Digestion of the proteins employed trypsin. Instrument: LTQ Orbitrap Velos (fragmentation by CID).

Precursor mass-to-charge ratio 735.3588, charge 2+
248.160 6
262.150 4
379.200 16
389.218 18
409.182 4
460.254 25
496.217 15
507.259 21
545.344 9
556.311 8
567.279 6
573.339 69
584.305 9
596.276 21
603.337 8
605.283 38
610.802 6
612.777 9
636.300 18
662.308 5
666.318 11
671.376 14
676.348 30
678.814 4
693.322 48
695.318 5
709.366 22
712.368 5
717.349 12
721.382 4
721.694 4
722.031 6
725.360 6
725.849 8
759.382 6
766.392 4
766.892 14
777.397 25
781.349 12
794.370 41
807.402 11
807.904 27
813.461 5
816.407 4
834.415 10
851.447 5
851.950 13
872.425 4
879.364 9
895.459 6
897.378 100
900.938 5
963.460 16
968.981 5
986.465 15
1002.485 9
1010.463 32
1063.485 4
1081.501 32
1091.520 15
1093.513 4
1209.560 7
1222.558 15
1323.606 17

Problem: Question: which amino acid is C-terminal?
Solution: Lysine, K.

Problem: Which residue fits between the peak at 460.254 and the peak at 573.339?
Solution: gap=113.085; residue=leucine or isoleucine (L/I); residue mass=113.084

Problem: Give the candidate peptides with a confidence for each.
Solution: LFQALCTGEQMTK
Conf.: secure, 99%

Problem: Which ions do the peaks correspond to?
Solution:
ion	m/z
y2	248.16
y3	379.20
y4	507.26
y5	636.30
y6	693.32
y7	794.37
y8	897.38
y9	1010.46
y10	1081.50
y11	1209.56
y11²⁺	605.28
y12²⁺	678.81
b3	389.22
b4	460.25
b5	573.34
b6	676.35
b7	777.40
b8	834.42
b9	963.46
b10	1091.52
b11	1222.56
b12	1323.61
y8-H2O	879.36
y10-H2O	1063.49
y11-H2O²⁺	596.28
b5-NH3	556.31
b7-H2O	759.38
b8-H2O	816.41
a5	545.34

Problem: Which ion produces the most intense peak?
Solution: The peak at m/z 897.378 comes from y8, that is, the last 8 residues (CTGEQMTK), charge 1+.

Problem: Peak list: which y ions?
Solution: y2, y3, y4, y5, y6, y7, y8, y9, y10, y11 and y12.